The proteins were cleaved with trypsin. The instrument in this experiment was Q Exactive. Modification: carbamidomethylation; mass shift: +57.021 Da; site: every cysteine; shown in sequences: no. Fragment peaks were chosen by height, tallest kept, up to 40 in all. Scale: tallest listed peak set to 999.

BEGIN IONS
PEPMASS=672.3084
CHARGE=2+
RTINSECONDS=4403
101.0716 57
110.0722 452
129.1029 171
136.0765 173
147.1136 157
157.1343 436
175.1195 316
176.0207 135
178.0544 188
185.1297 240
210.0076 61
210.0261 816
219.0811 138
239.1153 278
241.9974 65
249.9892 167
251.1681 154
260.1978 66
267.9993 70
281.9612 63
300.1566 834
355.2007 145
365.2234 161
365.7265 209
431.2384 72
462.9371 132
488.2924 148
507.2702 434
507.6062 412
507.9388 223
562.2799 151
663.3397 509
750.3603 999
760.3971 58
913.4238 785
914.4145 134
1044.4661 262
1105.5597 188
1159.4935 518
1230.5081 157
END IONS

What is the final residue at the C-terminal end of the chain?
The residue is arginine (R).

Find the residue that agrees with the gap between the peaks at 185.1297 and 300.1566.
A gap of 115.0269 fits aspartate (D), residue mass 115.0269.

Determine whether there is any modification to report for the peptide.
The answer is no.

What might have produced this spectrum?
  LADMYSTMNAAR (high, 99%)

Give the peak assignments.
| m/z | ion |
|---|---|
| 136.0765 | imm Y |
| 157.1343 | a2 |
| 175.1195 | y1 |
| 185.1297 | b2 |
| 300.1566 | b3 |
| 431.2384 | y4 |
| 562.2799 | y5 |
| 750.3603 | y7 |
| 913.4238 | y8 |
| 1044.4661 | y9 |
| 1159.4935 | y10 |

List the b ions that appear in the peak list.
b2 and b3.